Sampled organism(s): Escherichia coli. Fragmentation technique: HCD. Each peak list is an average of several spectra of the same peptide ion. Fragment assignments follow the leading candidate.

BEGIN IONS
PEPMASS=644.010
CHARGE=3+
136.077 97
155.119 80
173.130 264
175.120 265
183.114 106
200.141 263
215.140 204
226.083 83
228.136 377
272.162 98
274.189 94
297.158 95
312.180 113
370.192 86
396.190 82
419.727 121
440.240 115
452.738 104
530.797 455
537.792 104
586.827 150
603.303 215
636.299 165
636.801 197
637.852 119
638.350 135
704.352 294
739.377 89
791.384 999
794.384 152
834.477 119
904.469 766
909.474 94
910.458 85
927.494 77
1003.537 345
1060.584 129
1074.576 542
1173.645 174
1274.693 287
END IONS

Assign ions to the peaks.
175.120 is y1 +R; 312.180 is y2 +H; 440.240 is y3 +Q; 603.303 is y4 +Y; 704.352 is y5 +T; 791.384 is y6 +S; 904.469 is y7 +L; 452.738 is y7 2+; 1003.537 is y8 +V; 1074.576 is y9 +A; 537.792 is y9 2+; 1173.645 is y10 +V; 1274.693 is y11 +T; 637.852 is y11 2+; 927.494 is b9; 183.114 is b2-H2O; 297.158 is b3-H2O; 739.377 is b7-H2O; 173.130 is a2; 272.162 is internal-TVA; 136.077 is immonium Y; 638.350 is y11 2+ M+1

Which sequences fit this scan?
LSNQNVTVAVLSTYQHR
Confidence in the match: 99%
Could also be: none close

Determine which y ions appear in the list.
y1, y2, y3, y4, y5, y6, y7, y8, y9, y10 and y11.

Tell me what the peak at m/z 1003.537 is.
m/z 1003.537 is y8: the last 8 residues (VLSTYQHR), charge 1+.

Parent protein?
Periplasmic nitrate reductase (napA, P33937), residues 232 to 248.

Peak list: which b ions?
b9.